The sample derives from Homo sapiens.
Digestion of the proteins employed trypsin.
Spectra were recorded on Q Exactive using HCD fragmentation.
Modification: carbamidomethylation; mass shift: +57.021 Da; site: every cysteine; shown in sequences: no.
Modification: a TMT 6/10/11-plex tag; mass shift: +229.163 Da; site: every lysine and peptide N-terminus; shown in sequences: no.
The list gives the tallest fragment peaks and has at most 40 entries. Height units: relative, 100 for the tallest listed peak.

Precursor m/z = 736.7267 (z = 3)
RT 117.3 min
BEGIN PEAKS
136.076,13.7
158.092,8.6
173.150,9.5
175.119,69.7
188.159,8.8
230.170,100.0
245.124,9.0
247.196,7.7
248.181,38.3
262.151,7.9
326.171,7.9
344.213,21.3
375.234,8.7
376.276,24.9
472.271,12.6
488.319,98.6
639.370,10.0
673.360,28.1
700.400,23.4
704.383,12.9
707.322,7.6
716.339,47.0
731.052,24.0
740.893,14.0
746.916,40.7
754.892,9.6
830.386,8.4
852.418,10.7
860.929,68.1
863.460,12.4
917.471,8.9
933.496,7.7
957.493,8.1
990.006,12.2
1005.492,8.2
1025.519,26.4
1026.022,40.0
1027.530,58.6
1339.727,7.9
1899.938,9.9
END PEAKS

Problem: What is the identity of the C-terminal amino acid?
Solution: Arginine (R).

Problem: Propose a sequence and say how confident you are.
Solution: NQEDNTGKYPDIISR
Confidence: near certain, 99%

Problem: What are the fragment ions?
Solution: 175.119 = y1; 262.151 = y2; 375.234 = y3; 488.319 = y4; 700.400 = y6; 863.460 = y7; 639.370 = y9 2+; 746.916 = y11 2+; 344.213 = b1; 472.271 = b2; 716.339 = b4; 830.386 = b5; 673.360 = b8 2+; 754.892 = b9 2+; 860.929 = b11 2+; 917.471 = b12 2+; 158.092 = y1-NH3; 245.124 = y2-NH3; 852.418 = b11-NH3 2+; 731.052 = precursor-NH3 3+; 326.171 = internal-PDI; 136.076 = imm(Y); 230.170 = cleaved tag